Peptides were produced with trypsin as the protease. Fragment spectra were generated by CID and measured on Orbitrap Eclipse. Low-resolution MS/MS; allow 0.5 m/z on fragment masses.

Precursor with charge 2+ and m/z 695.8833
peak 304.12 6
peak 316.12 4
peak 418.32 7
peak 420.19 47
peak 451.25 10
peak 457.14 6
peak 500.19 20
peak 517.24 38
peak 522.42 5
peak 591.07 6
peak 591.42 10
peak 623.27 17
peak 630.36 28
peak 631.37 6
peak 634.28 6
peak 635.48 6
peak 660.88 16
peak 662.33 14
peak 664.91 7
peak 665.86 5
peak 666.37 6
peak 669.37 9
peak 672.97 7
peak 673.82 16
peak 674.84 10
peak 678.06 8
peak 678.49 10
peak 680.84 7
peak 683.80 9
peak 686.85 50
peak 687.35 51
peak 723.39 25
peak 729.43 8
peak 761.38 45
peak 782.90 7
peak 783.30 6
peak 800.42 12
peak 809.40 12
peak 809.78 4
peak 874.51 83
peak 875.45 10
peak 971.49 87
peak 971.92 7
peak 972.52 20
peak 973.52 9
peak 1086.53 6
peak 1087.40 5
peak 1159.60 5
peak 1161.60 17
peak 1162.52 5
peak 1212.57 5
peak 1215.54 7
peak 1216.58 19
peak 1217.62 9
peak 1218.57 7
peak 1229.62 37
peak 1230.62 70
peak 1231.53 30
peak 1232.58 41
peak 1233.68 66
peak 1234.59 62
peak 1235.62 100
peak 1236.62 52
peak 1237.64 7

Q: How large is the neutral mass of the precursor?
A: With 1.00728 as the proton mass, (m/z − 1.00728) × 2 = 1389.752 Da.

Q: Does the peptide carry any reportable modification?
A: Affirmative: a TMTpro tag on the N-terminus.

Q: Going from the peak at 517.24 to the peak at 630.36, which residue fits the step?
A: The two peaks differ by 113.12; this matches leucine or isoleucine (L/I), residue mass 113.08.

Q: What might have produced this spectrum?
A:
- (tmtpro)-DGNAVLPSSAR (0.99)

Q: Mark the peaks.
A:
517.24: y5
630.36: y6
729.43: y7
800.42: y8
971.49: y10
591.42: b3
662.33: b4
761.38: b5
874.51: b6
1216.58: b10
316.12: y3-NH3
500.19: y5-NH3
634.28: a4
420.19: y4 or b1
686.85: p-H2O++
631.37: y6 M+1
875.45: b6 M+1
1217.62: b10 M+1

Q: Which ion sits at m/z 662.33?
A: What appears at m/z 662.33 is b4, namely the first 4 residues (DGNA), charge 1+.